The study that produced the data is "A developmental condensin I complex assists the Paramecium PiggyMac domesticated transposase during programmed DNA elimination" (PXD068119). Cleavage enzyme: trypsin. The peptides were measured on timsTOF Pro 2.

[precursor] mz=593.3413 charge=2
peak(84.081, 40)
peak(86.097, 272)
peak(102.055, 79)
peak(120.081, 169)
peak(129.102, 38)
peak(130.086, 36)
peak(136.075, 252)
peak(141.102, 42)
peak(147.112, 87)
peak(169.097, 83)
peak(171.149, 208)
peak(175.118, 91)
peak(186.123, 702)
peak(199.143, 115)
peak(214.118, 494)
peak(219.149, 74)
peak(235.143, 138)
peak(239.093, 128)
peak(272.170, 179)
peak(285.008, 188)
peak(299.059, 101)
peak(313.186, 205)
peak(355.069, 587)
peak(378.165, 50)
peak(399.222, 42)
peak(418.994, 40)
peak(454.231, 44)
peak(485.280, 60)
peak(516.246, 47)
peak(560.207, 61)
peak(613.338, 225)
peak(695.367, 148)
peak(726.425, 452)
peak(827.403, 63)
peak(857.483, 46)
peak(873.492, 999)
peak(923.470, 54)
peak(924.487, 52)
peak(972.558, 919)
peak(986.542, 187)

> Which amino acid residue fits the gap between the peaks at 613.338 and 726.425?
gap=113.087; residue=leucine or isoleucine (L/I); residue mass=113.084

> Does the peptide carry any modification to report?
None to report.

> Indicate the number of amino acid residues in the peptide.
A total of 10 residues.

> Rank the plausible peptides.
{"NVVFLQNVPR": "99%"}

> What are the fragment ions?
86.097 → imm(L/I)
120.081 → imm(F)
171.149 → internal VV-CO
175.118 → y1
186.123 → a2
199.143 → internal VV
214.118 → b2
272.170 → y2
313.186 → b3
485.280 → y4
613.338 → y5
726.425 → y6
873.492 → y7
972.558 → y8